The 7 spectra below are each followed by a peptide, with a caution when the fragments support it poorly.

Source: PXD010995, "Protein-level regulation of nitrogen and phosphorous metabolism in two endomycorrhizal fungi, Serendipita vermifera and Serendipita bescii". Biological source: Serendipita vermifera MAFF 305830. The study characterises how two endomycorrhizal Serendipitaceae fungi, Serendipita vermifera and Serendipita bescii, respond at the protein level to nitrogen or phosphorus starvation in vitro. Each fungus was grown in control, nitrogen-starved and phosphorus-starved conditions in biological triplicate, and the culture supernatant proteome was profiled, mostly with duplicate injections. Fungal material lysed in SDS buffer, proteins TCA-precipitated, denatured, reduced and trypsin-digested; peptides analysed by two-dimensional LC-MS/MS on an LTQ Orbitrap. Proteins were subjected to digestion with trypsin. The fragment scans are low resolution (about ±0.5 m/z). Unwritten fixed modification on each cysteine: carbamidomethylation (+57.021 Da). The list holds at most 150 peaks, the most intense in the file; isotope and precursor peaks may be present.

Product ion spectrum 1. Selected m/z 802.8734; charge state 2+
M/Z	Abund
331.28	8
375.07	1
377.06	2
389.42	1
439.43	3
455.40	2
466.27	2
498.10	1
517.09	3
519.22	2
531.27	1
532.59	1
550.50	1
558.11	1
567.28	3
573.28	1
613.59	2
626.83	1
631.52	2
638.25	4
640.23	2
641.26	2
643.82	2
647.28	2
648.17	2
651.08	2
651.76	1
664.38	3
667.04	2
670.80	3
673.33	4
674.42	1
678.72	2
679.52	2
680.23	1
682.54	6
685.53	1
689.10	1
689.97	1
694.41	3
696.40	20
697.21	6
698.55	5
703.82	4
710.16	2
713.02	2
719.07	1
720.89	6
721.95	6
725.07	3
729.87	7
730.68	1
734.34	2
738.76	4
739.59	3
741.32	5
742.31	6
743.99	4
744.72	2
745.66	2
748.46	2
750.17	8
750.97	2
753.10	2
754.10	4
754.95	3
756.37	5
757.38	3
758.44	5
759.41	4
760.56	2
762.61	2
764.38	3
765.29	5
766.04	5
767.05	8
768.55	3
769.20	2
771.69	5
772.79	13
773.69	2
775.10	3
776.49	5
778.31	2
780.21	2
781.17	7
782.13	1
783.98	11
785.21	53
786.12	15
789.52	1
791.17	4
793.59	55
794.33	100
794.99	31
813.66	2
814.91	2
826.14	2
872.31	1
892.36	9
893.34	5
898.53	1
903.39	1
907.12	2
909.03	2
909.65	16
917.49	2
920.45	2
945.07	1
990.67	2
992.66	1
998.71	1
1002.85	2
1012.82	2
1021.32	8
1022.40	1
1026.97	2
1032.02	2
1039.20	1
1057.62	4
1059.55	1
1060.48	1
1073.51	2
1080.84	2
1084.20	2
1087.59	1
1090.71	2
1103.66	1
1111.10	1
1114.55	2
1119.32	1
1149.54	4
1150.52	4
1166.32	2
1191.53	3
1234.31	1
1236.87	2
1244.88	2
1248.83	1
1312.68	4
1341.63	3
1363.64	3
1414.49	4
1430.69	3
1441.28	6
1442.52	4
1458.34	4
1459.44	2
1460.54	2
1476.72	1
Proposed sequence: QLATTGISDEQYEK with a sodium ion in place of a proton (+21.982 Da); the site is not settled
Confidence: fairly high
Also possible: nothing close
Ions assigned:
precursor-H2O²⁺: 794.33
y5: 696.40
b9: 909.65
b8: 772.79
b9-NH3: 892.36
y5+i: 697.21
b9-NH3+i: 893.34
b12-NH3: 1312.68
y10: 1191.53
y3: 439.43
y12: 1363.64
b8+i: 773.69

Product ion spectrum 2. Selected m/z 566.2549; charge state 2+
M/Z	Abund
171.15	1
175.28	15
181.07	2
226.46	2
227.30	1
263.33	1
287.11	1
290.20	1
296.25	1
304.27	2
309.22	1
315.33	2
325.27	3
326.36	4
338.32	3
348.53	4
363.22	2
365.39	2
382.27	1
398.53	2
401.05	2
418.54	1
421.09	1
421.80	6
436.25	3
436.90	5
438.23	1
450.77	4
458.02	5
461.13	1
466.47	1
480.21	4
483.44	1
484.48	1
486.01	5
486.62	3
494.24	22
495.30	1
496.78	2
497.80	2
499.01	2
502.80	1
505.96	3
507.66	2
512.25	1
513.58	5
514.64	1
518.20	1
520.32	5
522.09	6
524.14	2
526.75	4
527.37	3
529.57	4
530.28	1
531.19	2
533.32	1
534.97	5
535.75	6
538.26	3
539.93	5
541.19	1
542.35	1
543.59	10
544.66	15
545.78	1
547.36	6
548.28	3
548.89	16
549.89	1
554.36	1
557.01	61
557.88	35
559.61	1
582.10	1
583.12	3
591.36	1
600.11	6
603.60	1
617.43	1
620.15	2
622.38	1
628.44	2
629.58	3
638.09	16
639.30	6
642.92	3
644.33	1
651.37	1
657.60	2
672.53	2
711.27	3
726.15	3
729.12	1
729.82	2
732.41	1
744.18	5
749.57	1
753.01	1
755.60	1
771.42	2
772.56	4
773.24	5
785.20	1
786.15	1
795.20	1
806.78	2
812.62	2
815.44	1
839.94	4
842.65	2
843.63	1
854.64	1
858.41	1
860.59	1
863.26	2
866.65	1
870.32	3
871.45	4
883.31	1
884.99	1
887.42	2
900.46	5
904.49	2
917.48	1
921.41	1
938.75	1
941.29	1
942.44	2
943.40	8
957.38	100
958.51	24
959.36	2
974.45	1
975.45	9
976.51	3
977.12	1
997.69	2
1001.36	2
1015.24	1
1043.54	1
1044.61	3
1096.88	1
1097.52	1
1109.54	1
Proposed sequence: ATAVEYGQDR with a sodium ion in place of a proton (+21.982 Da); the site is not settled
Confidence: fairly high
Also possible: nothing close
Ions assigned:
b9: 957.38
precursor-H2O²⁺: 557.01
b9+i: 958.51
b5: 494.24
y5: 638.09
y1: 175.28
y7-NH3: 871.45
y7-H2O: 870.32
b4-H2O: 325.27
a4: 315.33
b5+i: 495.30

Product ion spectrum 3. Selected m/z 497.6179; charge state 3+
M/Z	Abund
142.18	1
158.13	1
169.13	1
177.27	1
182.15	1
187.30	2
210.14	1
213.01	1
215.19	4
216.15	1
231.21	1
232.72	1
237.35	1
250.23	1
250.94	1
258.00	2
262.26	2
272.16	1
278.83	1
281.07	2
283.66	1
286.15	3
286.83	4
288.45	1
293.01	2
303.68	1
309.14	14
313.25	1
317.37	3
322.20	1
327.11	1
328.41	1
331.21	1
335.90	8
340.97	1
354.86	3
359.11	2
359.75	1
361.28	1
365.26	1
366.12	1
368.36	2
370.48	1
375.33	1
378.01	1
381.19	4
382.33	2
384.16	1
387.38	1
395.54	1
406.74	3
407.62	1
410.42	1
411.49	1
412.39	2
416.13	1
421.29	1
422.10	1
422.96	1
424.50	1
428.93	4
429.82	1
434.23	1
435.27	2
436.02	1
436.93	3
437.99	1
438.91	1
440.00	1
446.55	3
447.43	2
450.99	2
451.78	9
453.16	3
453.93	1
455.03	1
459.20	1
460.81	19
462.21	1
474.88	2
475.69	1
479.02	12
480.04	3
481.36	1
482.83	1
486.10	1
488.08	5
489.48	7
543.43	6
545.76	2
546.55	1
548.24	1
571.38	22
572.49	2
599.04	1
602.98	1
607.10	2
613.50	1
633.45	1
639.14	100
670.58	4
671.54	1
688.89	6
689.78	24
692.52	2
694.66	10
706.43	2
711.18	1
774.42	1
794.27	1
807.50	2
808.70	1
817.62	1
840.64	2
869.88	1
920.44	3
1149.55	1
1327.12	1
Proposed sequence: ITGEIHGLVPN[Deamidated]ALR
Confidence: fairly high
Also possible: nothing close
Elemental formula: C66H111N19O20
Calculated monoisotopic mass: 1489.8253 Da
Ions assigned:
y12²⁺: 639.14
y13²⁺: 689.78
y5: 571.38
b9²⁺: 460.81
b9-H2O²⁺: 451.78
y6²⁺: 335.90
y9²⁺: 489.48
b2: 215.19
y6: 670.58
b9: 920.44
y5²⁺: 286.15
b7²⁺: 354.86
a2: 187.30
y3: 359.11
y10²⁺: 545.76
y8: 840.64
y5+i: 572.49
y6+i: 671.54

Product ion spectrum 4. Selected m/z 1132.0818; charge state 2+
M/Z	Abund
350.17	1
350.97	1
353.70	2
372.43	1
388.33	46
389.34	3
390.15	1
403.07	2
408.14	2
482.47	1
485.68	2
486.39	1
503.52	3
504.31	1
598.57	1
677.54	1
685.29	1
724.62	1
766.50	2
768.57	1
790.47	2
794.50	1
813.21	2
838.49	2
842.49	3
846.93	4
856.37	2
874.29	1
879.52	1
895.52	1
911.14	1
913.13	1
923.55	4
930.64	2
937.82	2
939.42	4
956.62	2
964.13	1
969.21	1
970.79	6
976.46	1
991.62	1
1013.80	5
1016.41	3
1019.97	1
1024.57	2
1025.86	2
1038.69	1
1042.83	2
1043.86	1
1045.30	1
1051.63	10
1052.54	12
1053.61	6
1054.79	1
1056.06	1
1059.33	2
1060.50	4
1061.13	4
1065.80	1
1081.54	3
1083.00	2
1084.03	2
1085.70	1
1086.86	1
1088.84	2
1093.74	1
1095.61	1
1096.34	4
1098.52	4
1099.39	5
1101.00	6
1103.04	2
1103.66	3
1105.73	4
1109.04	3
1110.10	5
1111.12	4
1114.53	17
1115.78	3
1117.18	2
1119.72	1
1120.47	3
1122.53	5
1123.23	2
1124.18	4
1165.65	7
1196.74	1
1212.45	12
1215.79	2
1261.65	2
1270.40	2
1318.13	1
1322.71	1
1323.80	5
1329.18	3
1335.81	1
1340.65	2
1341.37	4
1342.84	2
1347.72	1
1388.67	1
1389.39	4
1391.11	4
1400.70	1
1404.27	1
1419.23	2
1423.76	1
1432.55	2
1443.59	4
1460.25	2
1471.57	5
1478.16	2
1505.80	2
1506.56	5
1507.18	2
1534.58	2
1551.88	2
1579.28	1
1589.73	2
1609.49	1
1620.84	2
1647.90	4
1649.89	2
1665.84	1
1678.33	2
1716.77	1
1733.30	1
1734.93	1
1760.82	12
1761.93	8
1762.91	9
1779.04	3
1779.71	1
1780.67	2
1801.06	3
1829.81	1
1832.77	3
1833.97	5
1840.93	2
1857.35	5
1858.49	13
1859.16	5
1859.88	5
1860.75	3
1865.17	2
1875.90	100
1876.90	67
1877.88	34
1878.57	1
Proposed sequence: VCQALEKIGVLEMLPDGGRR with a sodium ion in place of a proton (+21.982 Da); the site is not settled
Confidence: very low
Also possible: nothing close
Ions assigned:
y17 or b17: 1875.90
y3: 388.33
y9: 1052.54
y10: 1165.65
y9+i: 1053.61
b12-NH3: 1323.80
y8: 923.55
b10: 1098.52
y3+i: 389.34
b10-NH3: 1081.54
b16-H2O: 1801.06
precursor-H2O²⁺: 1123.23

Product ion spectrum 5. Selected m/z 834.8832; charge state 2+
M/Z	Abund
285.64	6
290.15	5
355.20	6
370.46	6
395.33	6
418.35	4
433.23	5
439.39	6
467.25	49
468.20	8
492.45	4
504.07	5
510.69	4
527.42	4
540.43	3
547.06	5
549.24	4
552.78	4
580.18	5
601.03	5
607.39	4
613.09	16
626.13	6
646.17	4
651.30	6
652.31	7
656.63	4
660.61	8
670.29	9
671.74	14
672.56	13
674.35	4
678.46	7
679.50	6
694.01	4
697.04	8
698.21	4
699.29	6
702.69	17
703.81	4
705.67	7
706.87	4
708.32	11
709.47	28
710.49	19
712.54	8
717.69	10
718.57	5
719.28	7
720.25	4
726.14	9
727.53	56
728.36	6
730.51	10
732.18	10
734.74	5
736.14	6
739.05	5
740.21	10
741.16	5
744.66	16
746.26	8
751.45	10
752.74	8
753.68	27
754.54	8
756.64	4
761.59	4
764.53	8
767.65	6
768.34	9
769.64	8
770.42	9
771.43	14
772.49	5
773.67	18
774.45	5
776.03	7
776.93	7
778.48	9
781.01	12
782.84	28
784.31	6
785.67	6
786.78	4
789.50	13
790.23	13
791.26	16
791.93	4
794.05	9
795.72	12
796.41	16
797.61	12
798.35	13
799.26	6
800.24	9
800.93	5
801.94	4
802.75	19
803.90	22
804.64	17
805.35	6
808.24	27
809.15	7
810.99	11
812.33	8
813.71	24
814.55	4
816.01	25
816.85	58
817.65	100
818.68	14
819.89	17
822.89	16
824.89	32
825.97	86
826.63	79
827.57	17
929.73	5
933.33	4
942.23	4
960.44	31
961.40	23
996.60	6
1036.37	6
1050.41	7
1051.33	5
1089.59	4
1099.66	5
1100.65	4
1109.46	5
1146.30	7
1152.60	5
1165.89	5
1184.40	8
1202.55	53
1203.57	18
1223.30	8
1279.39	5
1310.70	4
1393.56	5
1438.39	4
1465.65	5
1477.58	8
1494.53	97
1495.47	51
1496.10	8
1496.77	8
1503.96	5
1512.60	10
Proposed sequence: SKGGDIESQANAAQDR and a sodium ion in place of a proton (+21.982 Da), position not fixed by the fragments
Confidence: fairly high
Also possible: nothing close
Ions assigned:
b15: 1494.53
precursor-H2O²⁺: 825.97
y14²⁺: 727.53
y11: 1202.55
b15+i: 1495.47
b5: 467.25
y9: 960.44
b7: 709.47
y9+i: 961.40
y11+i: 1203.57
y15²⁺: 791.26
b8: 796.41
y12²⁺: 670.29
b15-NH3: 1477.58
b5+i: 468.20
b11: 1109.46
b6: 580.18
y2: 290.15
y10: 1089.59
y6: 674.35
y3: 418.35

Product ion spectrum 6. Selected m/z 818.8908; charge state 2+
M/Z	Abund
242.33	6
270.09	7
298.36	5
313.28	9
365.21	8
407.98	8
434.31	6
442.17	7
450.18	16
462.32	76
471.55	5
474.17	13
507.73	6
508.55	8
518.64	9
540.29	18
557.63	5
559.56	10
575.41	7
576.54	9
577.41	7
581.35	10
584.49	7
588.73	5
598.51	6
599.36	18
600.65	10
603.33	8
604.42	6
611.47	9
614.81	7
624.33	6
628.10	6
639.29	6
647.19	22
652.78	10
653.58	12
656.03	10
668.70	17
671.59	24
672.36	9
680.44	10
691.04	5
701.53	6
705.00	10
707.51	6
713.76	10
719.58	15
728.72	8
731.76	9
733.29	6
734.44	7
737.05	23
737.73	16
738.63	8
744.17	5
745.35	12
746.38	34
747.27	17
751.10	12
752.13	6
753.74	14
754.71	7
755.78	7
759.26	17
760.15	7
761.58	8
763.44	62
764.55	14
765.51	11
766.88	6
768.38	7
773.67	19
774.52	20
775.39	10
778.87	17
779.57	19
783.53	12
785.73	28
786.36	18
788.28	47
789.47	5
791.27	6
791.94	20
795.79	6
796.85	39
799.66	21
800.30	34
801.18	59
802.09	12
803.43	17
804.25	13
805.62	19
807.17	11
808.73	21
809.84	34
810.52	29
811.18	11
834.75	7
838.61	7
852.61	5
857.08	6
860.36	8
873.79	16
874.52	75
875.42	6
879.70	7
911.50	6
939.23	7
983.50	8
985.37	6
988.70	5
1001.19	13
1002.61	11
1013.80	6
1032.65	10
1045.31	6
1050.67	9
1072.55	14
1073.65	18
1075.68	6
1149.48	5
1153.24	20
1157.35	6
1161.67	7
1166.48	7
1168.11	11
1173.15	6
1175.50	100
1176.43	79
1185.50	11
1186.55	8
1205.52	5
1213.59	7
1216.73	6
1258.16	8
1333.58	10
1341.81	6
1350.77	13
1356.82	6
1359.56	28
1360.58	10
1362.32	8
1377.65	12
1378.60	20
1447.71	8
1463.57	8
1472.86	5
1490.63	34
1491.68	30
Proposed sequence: SGSGYIATDSVDTTLK plus a sodium ion in place of a proton (+21.982 Da), site not determined
Confidence: fairly high
Also possible: nothing close
Ions assigned:
b12: 1175.50
b12+i: 1176.43
y4: 462.32
b9: 874.52
y7: 763.44
precursor-H2O²⁺: 809.84
b15: 1490.63
b15+i: 1491.68
b14-H2O: 1359.56
y10: 1072.55
y7+i: 764.55
b14: 1377.65
y11: 1185.50
b14-H2O+i: 1360.58
y11+i: 1186.55
y9-H2O: 983.50
b9+i: 875.42
b5-H2O: 434.31

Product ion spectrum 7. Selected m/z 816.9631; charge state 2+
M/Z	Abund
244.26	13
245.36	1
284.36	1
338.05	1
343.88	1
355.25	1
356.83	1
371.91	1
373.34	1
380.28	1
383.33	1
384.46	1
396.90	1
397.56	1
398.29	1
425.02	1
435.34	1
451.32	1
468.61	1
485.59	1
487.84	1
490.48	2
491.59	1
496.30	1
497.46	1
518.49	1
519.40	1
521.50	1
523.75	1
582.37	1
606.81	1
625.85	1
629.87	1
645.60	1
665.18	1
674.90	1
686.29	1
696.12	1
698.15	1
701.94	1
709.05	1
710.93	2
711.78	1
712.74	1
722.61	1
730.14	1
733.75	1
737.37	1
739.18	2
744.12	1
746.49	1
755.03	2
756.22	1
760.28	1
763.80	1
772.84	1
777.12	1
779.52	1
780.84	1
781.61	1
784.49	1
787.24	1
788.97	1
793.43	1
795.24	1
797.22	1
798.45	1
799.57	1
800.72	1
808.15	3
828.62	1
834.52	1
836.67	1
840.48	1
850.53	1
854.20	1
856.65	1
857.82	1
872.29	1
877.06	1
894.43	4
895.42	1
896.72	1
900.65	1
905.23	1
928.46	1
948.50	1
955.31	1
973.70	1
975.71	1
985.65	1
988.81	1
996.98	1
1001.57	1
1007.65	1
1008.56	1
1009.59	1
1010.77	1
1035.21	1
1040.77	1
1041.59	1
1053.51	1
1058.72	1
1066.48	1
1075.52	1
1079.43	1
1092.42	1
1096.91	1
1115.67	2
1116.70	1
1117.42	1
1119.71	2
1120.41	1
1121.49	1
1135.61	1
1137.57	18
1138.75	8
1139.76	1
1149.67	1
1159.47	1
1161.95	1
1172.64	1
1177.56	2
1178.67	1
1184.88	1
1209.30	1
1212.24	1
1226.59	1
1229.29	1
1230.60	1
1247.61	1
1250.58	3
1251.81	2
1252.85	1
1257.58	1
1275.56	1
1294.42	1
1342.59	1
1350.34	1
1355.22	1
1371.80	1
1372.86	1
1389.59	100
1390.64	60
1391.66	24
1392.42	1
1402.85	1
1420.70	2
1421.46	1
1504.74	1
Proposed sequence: IVAVIPLATSSSLDPK, carrying a sodium ion in place of a proton (+21.982 Da) at an undetermined site
Confidence: low
Also possible: nothing close
Ions assigned:
b14: 1389.59
b14+i: 1390.64
y11: 1137.57
y2: 244.26
y11+i: 1138.75
precursor-H2O²⁺: 808.15
y12: 1250.58
y14²⁺: 710.93